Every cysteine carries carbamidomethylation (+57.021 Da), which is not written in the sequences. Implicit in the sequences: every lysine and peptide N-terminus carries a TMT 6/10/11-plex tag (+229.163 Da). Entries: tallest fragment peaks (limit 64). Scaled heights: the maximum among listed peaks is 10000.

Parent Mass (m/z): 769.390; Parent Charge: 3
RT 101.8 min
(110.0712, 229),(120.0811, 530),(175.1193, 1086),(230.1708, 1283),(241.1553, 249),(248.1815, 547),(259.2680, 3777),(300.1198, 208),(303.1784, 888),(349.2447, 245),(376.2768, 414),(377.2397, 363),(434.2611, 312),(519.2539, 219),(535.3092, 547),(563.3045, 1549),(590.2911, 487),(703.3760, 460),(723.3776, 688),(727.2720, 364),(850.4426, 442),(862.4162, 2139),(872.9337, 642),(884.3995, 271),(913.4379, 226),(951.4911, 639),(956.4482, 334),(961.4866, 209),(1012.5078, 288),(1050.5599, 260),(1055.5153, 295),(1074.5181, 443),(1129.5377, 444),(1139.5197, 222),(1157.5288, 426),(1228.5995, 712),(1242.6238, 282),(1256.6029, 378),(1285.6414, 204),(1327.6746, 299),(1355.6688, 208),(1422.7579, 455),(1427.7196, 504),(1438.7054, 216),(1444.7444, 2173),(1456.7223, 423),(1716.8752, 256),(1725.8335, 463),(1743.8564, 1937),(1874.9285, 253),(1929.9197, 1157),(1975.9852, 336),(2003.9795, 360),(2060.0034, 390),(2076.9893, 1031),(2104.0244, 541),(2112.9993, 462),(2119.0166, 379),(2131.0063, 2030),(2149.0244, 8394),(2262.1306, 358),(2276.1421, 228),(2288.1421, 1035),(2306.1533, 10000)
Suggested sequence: FGEPSDVSSVVTFLASEGAR + a sodium ion in place of a proton (+21.982 Da) (site open)
Confidence: 0.90
Species: Bacillus subtilis; Precursor neutral mass: 2305.148 Da
Assignments:
175.1193	y1
303.1784	y3
519.2539	y5
590.2911	y6
703.3760	y7
850.4426	y8
951.4911	y9
1050.5599	y10
1422.7579	y14
1743.8564	y17
1929.9197	y19
377.2397	b1
434.2611	b2
563.3045	b3
884.3995	b6
1157.5288	b9
1256.6029	b10
1355.6688	b11
1456.7223	b12
1716.8752	b14
1874.9285	b16
2003.9795	b17
1725.8335	y17-H2O
1139.5197	b9-H2O
1438.7054	b12-H2O
349.2447	a1
535.3092	a3
1129.5377	a9
1228.5995	a10
1327.6746	a11
1975.9852	a17
2306.1533	precursor
120.0811	imm. F
230.1708	intact tag

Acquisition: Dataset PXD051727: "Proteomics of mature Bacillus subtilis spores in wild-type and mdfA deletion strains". This one is from Bacillus subtilis PY79. Experimental condition: strain: PY79; material: mature spores; extract: high pH reversed-phase peptide fraction; fraction: 5. The digesting enzyme was trypsin. Spectra were acquired on Orbitrap Fusion.